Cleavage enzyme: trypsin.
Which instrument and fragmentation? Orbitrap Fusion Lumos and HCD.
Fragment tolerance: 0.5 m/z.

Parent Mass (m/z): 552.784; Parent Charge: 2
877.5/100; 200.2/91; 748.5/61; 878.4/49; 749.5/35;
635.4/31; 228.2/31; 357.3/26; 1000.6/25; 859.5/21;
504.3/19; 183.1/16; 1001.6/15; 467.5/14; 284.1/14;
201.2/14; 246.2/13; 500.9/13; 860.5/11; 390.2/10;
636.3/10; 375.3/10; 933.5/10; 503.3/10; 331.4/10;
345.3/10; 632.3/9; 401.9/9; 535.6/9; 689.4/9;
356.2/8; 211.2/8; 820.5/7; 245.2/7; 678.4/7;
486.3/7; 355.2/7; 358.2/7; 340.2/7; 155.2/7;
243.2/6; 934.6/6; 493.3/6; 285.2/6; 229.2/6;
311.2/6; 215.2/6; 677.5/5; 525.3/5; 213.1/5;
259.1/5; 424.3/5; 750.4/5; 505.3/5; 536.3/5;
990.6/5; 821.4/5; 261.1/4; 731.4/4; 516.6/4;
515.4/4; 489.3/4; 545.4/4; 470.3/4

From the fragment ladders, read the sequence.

Converting the precursor at m/z 552.784 (2+) to neutral mass gives 1103.553 Da.

Reading the y ions from the C-terminus, with water plus a proton (19.018) as the start:
y2 246.2: +227.2 = possibly A + R, or K/Q + V, or L/I + N
y3 375.3: +129.1 = E
y4 504.3: +129.0 = E
y5 635.4: +131.1 = M
y6 748.5: +113.1 = L/I
y7 877.5: +129.0 = E
y8 990.6: +113.1 = L/I
The gap from the last y ion to the whole peptide (MH+) is 114.0, which corresponds to N

For the b series, read from the N-terminus and start from a proton (1.007):
b2 228.2: +227.2 = possibly A + R, or K/Q + V, or L/I + N
b3 357.3: +129.1 = E
b4 470.3: +113.0 = L/I
b(n) 859.5: +389.2 = a stretch that the mass alone does not identify
Gap between the last b ion and the whole peptide (MH+, less water): 227.1 = possibly A + R, or K/Q + V, or L/I + N

Reading, N- to C-terminus: NLELMEE<227.2> (unresolved stretches are given as masses). L is written for L/I.

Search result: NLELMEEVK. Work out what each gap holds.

227.2 Da is VK, whose residues add up to 227.163.
Total: 1103.553 Da calculated, 1103.553 Da from the precursor.

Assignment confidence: very high, 99%
Explained peaks:
877.5 → y(7)
200.2 → a(2)
748.5 → y(6)
878.4 → y(7) iso1
749.5 → y(6) iso1
635.4 → y(5)
228.2 → b(2)
357.3 → b(3)
859.5 → b(7)
504.3 → y(4)
246.2 → y(2)
636.3 → y(5) iso1
375.3 → y(3)
211.2 → b(2)-NH3
486.3 → y(4)-H2O
340.2 → b(3)-NH3
505.3 → y(4) iso1
990.6 → y(8)
731.4 → y(6)-NH3
470.3 → b(4)